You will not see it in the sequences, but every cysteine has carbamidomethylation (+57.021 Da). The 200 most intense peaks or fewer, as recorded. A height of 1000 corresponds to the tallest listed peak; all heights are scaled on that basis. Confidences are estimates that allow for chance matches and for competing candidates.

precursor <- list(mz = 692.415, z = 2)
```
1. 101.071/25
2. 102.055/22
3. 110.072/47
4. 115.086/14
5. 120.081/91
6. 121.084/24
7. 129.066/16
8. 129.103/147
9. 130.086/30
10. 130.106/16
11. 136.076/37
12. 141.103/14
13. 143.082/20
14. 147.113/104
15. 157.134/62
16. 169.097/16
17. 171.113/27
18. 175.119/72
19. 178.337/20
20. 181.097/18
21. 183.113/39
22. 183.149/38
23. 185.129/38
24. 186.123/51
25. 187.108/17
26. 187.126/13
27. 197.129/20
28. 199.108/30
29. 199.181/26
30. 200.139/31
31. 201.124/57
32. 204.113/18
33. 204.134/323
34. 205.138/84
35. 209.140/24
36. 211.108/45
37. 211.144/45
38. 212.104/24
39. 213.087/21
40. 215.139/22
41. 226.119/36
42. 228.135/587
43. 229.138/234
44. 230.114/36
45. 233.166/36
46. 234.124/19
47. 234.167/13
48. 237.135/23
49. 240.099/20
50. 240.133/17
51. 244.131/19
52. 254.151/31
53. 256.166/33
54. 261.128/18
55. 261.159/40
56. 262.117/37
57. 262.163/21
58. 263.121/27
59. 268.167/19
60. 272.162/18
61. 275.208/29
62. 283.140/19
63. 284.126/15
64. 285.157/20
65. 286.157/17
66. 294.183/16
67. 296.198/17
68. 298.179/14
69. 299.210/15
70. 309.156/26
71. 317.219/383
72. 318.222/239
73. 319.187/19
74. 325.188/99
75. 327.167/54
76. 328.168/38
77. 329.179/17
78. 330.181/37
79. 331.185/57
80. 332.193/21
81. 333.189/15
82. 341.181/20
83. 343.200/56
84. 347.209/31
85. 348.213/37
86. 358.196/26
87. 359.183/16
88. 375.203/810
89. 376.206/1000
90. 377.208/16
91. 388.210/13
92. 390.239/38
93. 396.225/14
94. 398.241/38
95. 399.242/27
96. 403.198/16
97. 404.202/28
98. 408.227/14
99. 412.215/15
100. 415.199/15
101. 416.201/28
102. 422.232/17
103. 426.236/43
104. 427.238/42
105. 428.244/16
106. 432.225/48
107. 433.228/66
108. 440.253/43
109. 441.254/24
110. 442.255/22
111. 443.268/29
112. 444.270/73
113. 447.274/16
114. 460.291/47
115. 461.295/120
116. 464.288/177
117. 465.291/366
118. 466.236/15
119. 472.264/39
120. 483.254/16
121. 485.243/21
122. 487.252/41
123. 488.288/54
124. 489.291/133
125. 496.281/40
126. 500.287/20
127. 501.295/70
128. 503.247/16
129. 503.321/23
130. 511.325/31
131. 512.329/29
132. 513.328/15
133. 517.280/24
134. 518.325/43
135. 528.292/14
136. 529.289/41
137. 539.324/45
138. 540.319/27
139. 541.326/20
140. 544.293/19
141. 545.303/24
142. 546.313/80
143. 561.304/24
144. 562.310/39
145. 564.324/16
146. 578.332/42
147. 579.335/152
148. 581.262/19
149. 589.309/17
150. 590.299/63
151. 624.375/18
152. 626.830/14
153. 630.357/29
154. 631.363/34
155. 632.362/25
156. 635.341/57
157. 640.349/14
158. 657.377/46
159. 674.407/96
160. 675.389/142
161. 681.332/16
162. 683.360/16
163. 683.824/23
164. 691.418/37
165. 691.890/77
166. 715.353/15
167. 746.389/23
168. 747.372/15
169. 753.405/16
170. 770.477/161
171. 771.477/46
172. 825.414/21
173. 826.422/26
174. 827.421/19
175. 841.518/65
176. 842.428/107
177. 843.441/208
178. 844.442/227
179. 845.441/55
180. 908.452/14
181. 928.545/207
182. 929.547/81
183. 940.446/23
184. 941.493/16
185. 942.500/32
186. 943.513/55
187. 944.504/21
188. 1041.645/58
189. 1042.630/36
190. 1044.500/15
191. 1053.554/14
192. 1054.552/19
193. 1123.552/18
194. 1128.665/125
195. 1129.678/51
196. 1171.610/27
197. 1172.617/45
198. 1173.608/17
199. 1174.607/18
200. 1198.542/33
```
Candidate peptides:
#1 AAISLSAPAVIDKK: 90%
Molecular formula: C62H110N16O19; Monoisotopic mass: 1382.8133 Da; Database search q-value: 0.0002; Source protein: Periplasmic protein (VC_A0167, Q9KMZ9); Location: 119-132; Organism: Vibrio cholerae; Residues whose order the peaks leave open: P8-V10
Peaks accounted for: 147.113 -> y1, 275.208 -> y2, 390.239 -> y3, 503.321 -> y4, 770.477 -> y7, 841.518 -> y8, 928.545 -> y9, 1041.645 -> y10, 1128.665 -> y11, 143.082 -> b2, 256.166 -> b3, 343.200 -> b4, 129.103 -> y1-H2O, 130.086 -> y1-NH3, 325.188 -> b4-H2O, 115.086 -> a2, 130.106 -> y1-H2O 13C, 771.477 -> y7 13C, 929.547 -> y9 13C, 1129.678 -> y11 13C
Probably mixed in: LPTQVPDIGQANK (2+, m/z 690.88): 211.144 -> b2, 261.159 -> y2, 332.193 -> y3, 440.253 -> b4, 539.324 -> b5, 630.357 -> y6

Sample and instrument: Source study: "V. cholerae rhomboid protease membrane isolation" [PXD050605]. Taxon: Vibrio cholerae O1 biovar El Tor str. N16961. Recorded for this sample: strain: N16961; material: membrane fraction; fraction: gel band 10. The protein sample was treated with trypsin for digestion. Acquisition instrument: Orbitrap Fusion Lumos.